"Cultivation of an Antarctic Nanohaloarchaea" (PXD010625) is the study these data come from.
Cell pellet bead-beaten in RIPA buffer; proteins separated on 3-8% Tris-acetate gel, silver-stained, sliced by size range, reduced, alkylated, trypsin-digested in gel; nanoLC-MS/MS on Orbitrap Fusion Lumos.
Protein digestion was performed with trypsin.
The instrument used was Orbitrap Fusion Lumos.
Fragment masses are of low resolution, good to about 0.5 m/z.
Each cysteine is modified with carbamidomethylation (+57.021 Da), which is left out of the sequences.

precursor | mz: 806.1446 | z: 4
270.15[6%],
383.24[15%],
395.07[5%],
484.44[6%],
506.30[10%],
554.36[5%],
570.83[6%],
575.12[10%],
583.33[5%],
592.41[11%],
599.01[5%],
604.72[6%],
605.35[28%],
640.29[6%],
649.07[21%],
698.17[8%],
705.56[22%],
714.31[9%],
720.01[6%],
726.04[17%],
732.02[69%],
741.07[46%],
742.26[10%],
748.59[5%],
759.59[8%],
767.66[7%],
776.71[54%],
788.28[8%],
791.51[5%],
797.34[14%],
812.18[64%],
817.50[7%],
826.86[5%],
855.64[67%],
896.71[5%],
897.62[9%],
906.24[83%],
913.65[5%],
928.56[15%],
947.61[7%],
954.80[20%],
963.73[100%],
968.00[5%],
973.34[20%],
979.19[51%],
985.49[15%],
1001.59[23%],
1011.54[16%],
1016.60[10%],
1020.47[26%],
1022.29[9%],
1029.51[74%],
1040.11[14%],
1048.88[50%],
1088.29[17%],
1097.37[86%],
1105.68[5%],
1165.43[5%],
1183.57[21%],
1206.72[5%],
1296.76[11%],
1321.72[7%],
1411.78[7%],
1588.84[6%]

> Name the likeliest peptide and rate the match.
ASEPTRGDNTPGLDTSAAALGHERPDVPAYR - 0.99

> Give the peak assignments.
506.30  y4
605.35  y5 +V
817.50  y7 +PD
1296.76  y11
705.56  y12++ +L
741.07  y13++ +A
776.71  y14++ +A
812.18  y15++ +A
855.64  y16++ +S
570.83  y16+++
906.24  y17++ +T
1020.47  y19++ +LD
1048.88  y20++ +G
1097.37  y21++ +P
732.02  y21+++
979.19  y28+++
1022.29  y29+++ +E
928.56  b9
1029.51  b10 +T
1183.57  b12 +PG
592.41  b12++
1411.78  b14 +LD
1088.29  y21-H2O++
270.15  b3-H2O
797.34  b8-NH3
791.51  b16-H2O++
826.86  b17-H2O++
1001.59  a10
649.07  b13++ or y11++
726.04  y21-H2O+++ or y21-NH3+++
963.73  y18++ or b20++

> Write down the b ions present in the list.
b9, b10, b12 and b14.

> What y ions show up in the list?
y4, y5, y7, y11, y12, y13, y14, y15, y16, y17, y19, y20, y21, y28 and y29.

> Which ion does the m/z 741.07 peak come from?
It is y13++ at m/z 741.07: the last 13 residues (ALGHERPDVPAYR), charge 2+.